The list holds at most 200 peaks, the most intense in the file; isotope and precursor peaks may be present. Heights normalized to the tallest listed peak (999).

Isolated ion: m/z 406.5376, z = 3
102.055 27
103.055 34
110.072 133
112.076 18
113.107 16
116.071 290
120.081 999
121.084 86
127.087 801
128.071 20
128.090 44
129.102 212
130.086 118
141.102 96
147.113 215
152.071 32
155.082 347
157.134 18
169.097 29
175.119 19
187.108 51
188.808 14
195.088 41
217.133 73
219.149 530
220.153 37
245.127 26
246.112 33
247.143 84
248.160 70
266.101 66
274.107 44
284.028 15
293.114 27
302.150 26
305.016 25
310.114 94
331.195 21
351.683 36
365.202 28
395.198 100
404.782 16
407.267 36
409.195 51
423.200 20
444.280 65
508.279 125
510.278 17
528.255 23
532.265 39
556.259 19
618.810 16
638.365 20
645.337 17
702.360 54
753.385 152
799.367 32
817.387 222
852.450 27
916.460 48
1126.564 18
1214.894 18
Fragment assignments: 147.113 y1+ +K, 248.160 y2+ +T, 395.198 y3+ +M(ox), 508.279 y4+ +L, 645.337 y5+ +H, 702.360 y6+ +G, 351.683 y6++, 817.387 y7+ +D, 409.195 y7++, 916.460 y8+ +V, 532.265 y9++ +F, 155.082 b2+ +GP, 302.150 b3+ +F, 129.102 y1-H2O+, 130.086 y1-NH3+, 116.071 y2-NH3++, 331.195 y3-CH4SO+, 444.280 y4-CH4SO+, 638.365 y6-CH4SO+, 753.385 y7-CH4SO+, 127.087 a2+, 195.088 internal GH, 217.133 internal PF-CO, 219.149 internal FV-CO, 245.127 internal PF, 247.143 internal FV, 310.114 internal DGH, 423.200 internal DGHL, 110.072 imm. H, 120.081 imm. F, 121.084 imm. F 13C, 128.090 a2+ 13C, 220.153 internal FV-CO 13C
Potential peptides:
#1 GPFVDGHLM(ox)TK (confidence 0.99)
Modifications: oxidation on M9
Chemical formula: C54H84N14O16S
Error: -0.1 ppm
Intensity explained: 86%
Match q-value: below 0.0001
Species: Bacillus subtilis
Observed mass: 1216.591 Da

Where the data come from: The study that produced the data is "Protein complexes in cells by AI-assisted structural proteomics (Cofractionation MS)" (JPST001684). Organism: Bacillus subtilis subsp. subtilis str. 168. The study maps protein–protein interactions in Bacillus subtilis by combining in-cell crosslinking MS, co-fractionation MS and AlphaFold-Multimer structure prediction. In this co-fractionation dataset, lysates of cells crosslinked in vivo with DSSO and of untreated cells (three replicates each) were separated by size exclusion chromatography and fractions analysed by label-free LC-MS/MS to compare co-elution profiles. Sample conditions: strain: 168. The proteins were cleaved with trypsin. Tandem mass spectra were obtained on Q Exactive.